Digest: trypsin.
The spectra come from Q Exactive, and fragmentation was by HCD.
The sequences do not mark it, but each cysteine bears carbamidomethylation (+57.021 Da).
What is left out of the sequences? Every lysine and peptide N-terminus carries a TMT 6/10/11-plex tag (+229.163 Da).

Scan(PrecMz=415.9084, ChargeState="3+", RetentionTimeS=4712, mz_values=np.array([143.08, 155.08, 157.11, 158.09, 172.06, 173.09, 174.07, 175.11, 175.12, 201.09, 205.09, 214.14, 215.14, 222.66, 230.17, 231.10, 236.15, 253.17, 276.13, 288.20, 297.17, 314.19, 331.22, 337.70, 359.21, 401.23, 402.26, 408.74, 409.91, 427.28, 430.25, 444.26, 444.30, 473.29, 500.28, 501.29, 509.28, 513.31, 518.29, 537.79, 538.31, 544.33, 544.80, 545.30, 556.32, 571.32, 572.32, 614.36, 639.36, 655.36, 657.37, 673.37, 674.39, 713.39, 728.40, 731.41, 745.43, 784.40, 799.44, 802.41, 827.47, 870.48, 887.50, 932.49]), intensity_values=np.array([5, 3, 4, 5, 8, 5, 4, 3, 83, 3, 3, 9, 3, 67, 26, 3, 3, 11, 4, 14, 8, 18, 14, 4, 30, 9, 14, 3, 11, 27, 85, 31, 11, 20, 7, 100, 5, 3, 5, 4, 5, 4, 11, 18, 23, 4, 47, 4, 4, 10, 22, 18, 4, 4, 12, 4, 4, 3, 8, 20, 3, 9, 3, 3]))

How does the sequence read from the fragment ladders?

Precursor neutral mass is 1244.703 Da (m/z 415.9084, charge state 3+).

Beginning at water plus a proton (19.018), read the y ions from the C-terminus:
y1 175.12: +156.10 = R
y2 331.22: +156.10 = R
y3 444.30: +113.08 = L/I
y5 674.39: +230.09 = tentatively E + T, or M + V, order unknown
y6 745.43: +71.04 = A
y8 887.50: +142.07 = perhaps A + A
Last y -> MH+ (whole peptide): 358.21 = E with the terminal +229.16

Here is the b series, read from the N-terminus and starting from a proton (1.007):
b1 359.21: +358.20 = E with the terminal +229.16
b2 430.25: +71.04 = A
b3 501.29: +71.04 = A
b4 572.32: +71.03 = A
b5 673.37: +101.05 = T
b6 802.41: +129.04 = E
MH+ - H2O - last b ion: 425.29 = residues left unassigned

Answer: the peptide is EAAATEIRR, with calculated mass 1244.704 Da. Caveat: nothing in these steps tells L from I.

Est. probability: 99%
Ion assignments:
| m/z | ion |
|---|---|
| 143.08 | int. AA |
| 155.08 | int. AT-H2O |
| 157.11 | y1-H2O |
| 158.09 | y1-NH3 |
| 173.09 | int. AT |
| 175.12 | y1 |
| 214.14 | y3-NH3 2+ |
| 222.66 | y3 2+ |
| 230.17 | intact tag |
| 231.10 | int. TE |
| 314.19 | y2-NH3 |
| 331.22 | y2 |
| 337.70 | y5 2+ |
| 359.21 | b1 |
| 402.26 | a2 |
| 408.74 | y7 2+ |
| 409.91 | p-H2O 3+ |
| 427.28 | y3-NH3 |
| 430.25 | b2 |
| 444.26 | y8 2+ |
| 444.30 | y3 |
| 473.29 | a3 |
| 500.28 | int. TEIR |
| 501.29 | b3 |
| 544.33 | a4 |
| 556.32 | y4-NH3 |
| 572.32 | b4 |
| 655.36 | b5-H2O |
| 657.37 | y5-NH3 |
| 673.37 | b5 |
| 674.39 | y5 |
| 728.40 | y6-NH3 |
| 745.43 | y6 |
| 784.40 | b6-H2O |
| 799.44 | y7-NH3 |
| 802.41 | b6 |
| 870.48 | y8-NH3 |
| 887.50 | y8 |